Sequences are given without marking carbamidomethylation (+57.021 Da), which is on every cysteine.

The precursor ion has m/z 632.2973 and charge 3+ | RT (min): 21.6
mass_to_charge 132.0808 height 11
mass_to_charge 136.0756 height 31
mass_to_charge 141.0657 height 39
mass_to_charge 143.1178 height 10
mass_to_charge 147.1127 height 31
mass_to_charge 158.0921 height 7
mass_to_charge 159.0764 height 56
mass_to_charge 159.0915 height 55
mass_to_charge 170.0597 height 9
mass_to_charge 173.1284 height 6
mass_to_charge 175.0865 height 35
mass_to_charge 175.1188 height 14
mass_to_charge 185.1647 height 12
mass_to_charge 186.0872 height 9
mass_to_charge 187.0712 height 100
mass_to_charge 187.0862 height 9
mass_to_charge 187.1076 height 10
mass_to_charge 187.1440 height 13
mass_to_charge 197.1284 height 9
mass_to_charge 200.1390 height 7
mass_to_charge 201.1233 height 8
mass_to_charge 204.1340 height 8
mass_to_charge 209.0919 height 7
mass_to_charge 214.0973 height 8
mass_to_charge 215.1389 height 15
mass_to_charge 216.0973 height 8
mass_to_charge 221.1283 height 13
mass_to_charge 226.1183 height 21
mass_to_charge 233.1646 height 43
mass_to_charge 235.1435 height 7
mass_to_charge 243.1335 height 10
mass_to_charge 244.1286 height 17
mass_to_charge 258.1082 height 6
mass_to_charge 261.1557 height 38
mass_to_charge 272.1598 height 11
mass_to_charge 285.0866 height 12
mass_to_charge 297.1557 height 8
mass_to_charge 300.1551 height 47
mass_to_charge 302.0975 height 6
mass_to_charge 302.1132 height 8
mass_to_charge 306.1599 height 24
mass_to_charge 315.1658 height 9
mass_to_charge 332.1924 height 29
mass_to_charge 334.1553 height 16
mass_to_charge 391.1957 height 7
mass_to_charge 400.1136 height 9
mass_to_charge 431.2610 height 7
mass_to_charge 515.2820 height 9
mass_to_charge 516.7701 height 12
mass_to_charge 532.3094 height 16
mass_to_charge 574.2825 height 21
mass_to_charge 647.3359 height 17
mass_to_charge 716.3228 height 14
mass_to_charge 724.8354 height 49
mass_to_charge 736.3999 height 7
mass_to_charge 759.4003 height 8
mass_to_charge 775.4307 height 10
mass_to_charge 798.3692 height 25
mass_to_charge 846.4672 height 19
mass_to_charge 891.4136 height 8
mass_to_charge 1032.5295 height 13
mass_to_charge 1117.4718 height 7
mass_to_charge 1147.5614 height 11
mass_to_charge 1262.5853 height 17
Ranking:
1. GELFWDDGEAKDTVANK: confident
Modified residues: none
Error: -2.3 ppm
Backbone bonds with an ion: 14 of 16
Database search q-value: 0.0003
Neutral mass: 1893.870 Da
Interpreted peaks: 187.0712 b2; 159.0764 a2; 159.0915 W immonium; 724.8354 y13^2; 300.1551 b3; 261.1557 y2; 147.1127 y1; 332.1924 y3; 798.3692 y14^2; 306.1599 FW-CO internal; 574.2825 y11^2; 846.4672 y8; 1262.5853 y12; 647.3359 y6; 244.1286 y2-NH3; 334.1553 FW internal; 532.3094 y5; 215.1389 EL-CO internal; 716.3228 y13-NH3^2; 1032.5295 y10; 516.7701 y10^2; 1147.5614 y11; 272.1598 a3; 775.4307 y7; 243.1335 EL internal; 186.0872 AN internal; 515.2820 y5-NH3; 315.1658 y3-NH3; 201.1233 TV internal; 302.1132 WD internal; 158.0921 AN-CO internal; 431.2610 y4; 200.1390 AK internal; 302.0975 DGE internal; 173.1284 TV-CO internal; 258.1082 GEA internal

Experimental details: The digesting enzyme was trypsin. The peptide ions were fragmented by HCD; the mass spectrometer was Q Exactive.